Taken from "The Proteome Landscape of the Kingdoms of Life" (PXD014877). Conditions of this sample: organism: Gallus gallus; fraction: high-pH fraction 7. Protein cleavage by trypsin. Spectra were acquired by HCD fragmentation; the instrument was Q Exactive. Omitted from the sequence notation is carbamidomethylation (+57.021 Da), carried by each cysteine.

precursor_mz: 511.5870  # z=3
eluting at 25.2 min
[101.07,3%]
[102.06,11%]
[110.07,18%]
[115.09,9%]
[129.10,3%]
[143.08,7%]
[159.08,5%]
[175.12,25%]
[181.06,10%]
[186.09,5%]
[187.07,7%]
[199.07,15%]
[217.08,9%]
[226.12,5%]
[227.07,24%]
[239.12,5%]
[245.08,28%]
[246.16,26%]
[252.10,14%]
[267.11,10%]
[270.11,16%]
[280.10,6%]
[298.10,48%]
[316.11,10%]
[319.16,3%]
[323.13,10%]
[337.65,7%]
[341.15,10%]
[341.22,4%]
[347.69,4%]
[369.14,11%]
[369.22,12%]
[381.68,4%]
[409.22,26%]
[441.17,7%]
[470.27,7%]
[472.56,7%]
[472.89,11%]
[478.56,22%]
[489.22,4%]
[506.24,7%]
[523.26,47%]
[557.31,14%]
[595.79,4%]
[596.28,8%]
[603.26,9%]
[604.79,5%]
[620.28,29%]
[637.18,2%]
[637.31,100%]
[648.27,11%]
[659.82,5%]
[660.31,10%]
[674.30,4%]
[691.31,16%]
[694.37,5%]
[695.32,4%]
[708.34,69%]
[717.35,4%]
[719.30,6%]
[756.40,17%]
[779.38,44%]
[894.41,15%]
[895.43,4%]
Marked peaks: 708.34: y12-H2O²⁺, 175.12: y1, 478.56: y12³⁺, 110.07: imm(H), 557.31: y5, 369.22: y3, 102.06: imm(E), 660.31: y11-NH3²⁺, 596.28: y10-NH3²⁺, 470.27: y4, 604.79: y10²⁺, 659.82: y11-H2O²⁺, 694.37: y6, 717.35: y12²⁺, 347.69: y6²⁺, 595.79: y10-H2O²⁺, 101.07: imm(Q)
Suggested sequence: VPQQEEQHSTPPR
Conf.: 0.99
Next best: none in contention
Modified residues: none | Formula: C64H101N21O23 | Calculated monoisotopic mass: 1531.7379 Da | Precursor mass error: +0.8 ppm | Intensity explained: 25%
Probably mixed in: EDAANNYAR (2+), giving 245.08: b2, 246.16: y2, 316.11: b3, 409.22: y3, 523.26: y4, 637.31: y5, 779.38: y7, 894.41: y8